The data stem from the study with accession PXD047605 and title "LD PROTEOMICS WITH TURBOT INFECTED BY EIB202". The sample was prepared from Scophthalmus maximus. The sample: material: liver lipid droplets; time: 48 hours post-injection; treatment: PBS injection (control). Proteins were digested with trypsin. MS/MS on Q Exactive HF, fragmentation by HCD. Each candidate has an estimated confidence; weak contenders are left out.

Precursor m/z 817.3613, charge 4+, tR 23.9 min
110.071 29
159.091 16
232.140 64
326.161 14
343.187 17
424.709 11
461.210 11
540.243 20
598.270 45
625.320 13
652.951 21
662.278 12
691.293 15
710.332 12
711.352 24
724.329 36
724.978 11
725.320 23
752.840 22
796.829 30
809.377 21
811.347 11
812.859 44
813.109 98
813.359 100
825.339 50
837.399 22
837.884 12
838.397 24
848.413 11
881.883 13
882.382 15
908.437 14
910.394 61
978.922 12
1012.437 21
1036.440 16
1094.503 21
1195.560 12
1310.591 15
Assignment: WRPGQPDAWTN(+0.98)HGLGPGDEDC(+57.02)AHLHNDGR, 0.98
Formula: C138H196N46O46S; Error: +0.9 ppm; Intensity explained: 94%; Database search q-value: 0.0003
Ions assigned:
- 110.07: imm H
- 159.09: imm W
- 232.14: y2
- 326.16: b2-17
- 343.19: b2
- 424.71: y7^2+
- 461.21: y4
- 540.24: y9^2+
- 598.27: y5
- 625.32: b5
- 652.95: y18^3+
- 662.28: y11^2+
- 691.29: y19^3+
- 711.35: y6
- 724.33: b12^2+
- 724.98: y20^3+
- 752.84: b13^2+
- 796.83: y14^2+
- 809.38: b14^2+
- 812.86: prec-18^4+
- 813.11: prec-17^4+
- 813.36: prec-17^4+ M+1
- 825.34: y15^2+
- 837.40: b7
- 837.88: b15^2+
- 838.40: b7 M+1
- 848.41: y7
- 881.88: y16^2+
- 882.38: y16^2+ M+1
- 908.44: b8
- 910.39: y17^2+
- 978.92: y18^2+
- 1012.44: b27^3+
- 1036.44: y19^2+
- 1195.56: b10
- 1310.59: b11